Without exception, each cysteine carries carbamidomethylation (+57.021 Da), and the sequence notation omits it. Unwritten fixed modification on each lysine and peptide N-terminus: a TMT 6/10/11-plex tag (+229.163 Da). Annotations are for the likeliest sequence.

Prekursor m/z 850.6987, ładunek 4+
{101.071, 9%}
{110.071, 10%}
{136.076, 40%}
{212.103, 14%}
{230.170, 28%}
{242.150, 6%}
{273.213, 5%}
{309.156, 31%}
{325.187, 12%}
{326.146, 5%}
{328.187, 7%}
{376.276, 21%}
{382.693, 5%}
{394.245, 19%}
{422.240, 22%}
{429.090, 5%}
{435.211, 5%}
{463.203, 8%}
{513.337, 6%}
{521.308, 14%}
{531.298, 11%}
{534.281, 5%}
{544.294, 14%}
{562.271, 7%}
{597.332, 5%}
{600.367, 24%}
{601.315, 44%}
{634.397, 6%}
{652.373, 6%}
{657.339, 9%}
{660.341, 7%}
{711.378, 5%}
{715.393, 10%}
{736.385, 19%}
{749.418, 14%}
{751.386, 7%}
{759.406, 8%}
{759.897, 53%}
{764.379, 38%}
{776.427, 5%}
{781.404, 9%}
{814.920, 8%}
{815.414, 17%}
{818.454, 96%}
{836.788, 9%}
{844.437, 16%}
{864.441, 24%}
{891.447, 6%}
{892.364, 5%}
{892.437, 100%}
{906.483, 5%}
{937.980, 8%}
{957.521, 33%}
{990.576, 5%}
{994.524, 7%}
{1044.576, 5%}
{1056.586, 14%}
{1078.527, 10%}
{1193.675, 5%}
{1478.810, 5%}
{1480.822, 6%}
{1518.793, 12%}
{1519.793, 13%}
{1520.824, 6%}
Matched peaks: 376.28 -> y1 +K | 513.34 -> y2 +H | 600.37 -> y3 +S | 715.39 -> y4 +D | 844.44 -> y5 +E | 957.52 -> y6 +I | 1056.59 -> y7 +V | 597.33 -> y8++ +H | 1518.79 -> y12 | 759.90 -> y12++ | 937.98 -> y15++ +DIQ | 994.52 -> y16++ +L | 836.79 -> y21+++ | 544.29 -> b4 | 601.32 -> b5 +G | 764.38 -> b6 +Y | 892.44 -> b7 +Q | 751.39 -> y12-NH3++ | 814.92 -> y13-H2O++ | 815.41 -> y13-NH3++ | 736.39 -> a6 | 864.44 -> a7 | 212.10 -> int. PN | 242.15 -> int. IQ | 309.16 -> int. PPN | 325.19 -> int. PNI | 326.15 -> int. PGGN | 328.19 -> int. VLD | 422.24 -> int. PPNI | 463.20 -> int. PGGNH | 521.31 -> int. PPNIV | 562.27 -> int. PGGNHV | 634.40 -> int. PPNIVL | 101.07 -> Imm-Q | 110.07 -> Imm-H | 136.08 -> Imm-Y | 230.17 -> tag ion | 1519.79 -> y12 isotope
Best candidate: GAGEGYQPPNIVLDIQPGGNHVIEDSHK (99%)
Monoisotopic mass: 3398.7625 Da | Precursor error: +0.9 ppm | Bonds covered: 15 of 27 | Protein match: Prolyl endopeptidase-like (Prepl, Q5HZA6) | Location: 669-696 | Taxon: Rattus norvegicus | Precursor neutral mass: 3398.766 Da

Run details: The sample derives from Rattus norvegicus. Sample details: strain: INS-1E; material: cell lysate; medium: Krebs-Ringer bicarbonate HEPES buffer; multiplexed conditions: high glucose 16.7 mM and low glucose 2.5 mM at 5, 30 and 60 min. The protease used was trypsin. The peptides were measured on LTQ Orbitrap Elite.